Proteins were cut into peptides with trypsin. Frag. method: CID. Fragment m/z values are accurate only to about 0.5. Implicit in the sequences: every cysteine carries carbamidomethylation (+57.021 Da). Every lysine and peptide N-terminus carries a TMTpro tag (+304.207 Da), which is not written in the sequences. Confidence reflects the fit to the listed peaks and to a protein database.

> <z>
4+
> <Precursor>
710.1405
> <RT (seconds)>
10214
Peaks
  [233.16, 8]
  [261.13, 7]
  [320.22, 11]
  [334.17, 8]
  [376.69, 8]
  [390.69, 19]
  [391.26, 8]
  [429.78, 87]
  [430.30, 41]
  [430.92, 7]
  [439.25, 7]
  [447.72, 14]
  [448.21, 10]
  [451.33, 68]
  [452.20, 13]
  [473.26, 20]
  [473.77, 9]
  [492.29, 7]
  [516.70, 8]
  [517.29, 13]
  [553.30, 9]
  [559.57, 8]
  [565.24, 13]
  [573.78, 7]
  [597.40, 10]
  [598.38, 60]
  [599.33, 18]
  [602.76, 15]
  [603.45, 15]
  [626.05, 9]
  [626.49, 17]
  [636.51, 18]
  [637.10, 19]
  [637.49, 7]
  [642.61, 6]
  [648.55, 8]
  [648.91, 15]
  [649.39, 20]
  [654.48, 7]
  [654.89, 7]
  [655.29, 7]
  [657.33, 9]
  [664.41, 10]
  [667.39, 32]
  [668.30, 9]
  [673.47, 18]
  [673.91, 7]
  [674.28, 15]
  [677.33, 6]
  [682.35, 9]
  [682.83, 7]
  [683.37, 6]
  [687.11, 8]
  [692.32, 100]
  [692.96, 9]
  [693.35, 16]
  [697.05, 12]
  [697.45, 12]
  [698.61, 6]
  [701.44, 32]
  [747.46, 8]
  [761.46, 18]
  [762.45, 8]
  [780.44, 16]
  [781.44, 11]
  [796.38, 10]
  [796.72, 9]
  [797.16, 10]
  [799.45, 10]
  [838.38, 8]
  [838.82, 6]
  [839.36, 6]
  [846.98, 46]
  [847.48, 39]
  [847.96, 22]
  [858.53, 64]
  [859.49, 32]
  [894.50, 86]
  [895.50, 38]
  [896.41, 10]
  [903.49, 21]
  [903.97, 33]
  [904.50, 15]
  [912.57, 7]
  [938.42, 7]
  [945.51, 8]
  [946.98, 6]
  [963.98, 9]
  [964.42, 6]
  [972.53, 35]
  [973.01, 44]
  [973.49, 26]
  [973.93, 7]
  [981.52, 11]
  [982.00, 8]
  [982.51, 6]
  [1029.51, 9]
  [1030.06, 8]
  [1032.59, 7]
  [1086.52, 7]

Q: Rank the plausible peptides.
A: {"TM[Oxidation]NLNPM[Oxidation]ILTNILSSPYFK": "99%"}

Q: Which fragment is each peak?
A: 429.78 = y4^2+; 451.33 = y1; 452.20 = y1 iso1; 473.26 = y5^2+; 553.30 = b2; 598.38 = y2; 599.33 = y2 iso1; 649.39 = b3-18; 667.39 = b3; 668.30 = b3 iso1; 673.91 = b9-18^2+; 682.83 = b9^2+; 687.11 = y9^2+; 761.46 = y3; 780.44 = b4; 781.44 = b4 iso1; 846.98 = b12^2+; 858.53 = y4; 859.49 = y4 iso1; 894.50 = b5; 895.50 = b5 iso1; 903.97 = b13^2+; 945.51 = y5; 946.98 = b14^2+; 973.01 = y14^2+; 1029.51 = y15^2+; 1032.59 = y6

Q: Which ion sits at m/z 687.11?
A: Identity of m/z 687.11: y9^2+ - the last 9 residues (NILSSPYFK), charge 2+.